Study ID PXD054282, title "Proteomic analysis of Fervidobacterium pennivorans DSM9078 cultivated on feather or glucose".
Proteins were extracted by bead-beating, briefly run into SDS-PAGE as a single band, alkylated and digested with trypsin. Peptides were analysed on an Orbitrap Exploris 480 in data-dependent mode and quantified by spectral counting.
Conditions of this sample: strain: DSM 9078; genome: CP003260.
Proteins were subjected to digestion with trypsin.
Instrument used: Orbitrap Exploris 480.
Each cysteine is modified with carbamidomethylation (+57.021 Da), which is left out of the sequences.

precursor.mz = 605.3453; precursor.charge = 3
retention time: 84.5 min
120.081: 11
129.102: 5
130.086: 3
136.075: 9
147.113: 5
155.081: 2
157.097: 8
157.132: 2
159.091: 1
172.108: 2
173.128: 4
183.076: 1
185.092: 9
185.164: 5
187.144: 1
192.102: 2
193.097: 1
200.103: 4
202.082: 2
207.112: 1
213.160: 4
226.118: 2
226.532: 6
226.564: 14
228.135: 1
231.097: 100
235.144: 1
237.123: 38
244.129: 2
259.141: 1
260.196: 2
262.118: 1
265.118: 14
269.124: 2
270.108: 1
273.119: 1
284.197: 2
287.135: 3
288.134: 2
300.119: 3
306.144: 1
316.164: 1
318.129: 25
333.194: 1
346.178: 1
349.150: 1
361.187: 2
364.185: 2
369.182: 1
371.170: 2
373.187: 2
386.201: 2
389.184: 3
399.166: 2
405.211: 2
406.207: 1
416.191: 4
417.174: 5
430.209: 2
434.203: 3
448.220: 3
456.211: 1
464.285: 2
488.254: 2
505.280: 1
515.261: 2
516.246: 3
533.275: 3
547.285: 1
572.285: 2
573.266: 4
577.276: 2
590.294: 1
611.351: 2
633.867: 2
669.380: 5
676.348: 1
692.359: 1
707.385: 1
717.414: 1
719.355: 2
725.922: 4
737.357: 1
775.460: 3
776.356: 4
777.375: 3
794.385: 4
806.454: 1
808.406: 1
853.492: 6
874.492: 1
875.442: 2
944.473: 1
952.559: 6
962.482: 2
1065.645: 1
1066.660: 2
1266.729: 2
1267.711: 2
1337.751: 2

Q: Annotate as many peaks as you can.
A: 120.081 (immonium F), 129.102 (y1-H2O), 130.086 (y1-NH3), 136.075 (immonium Y), 147.113 (y1), 237.123 (a2), 260.196 (y2), 265.118 (b2), 273.119 (internal ASN), 284.197 (internal VLA), 333.194 (internal KFG), 346.178 (b3-H2O), 364.185 (b3), 386.201 (internal LASN), 464.285 (y4), 611.351 (y5), 633.867 (y11 2+), 669.380 (y12 2+), 717.414 (y13-NH3 2+), 725.922 (y13 2+), 775.460 (y14 2+), 853.492 (y7), 952.559 (y8), 1065.645 (y9), 1266.729 (y11), 1337.751 (y12)

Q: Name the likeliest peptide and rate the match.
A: {"TYVLASNLVNKFGFIK": "near certain, 99%"}

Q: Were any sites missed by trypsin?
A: 1: after K11.

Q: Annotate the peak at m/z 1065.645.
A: m/z 1065.645: y9, the last 9 residues (LVNKFGFIK), charge 1+.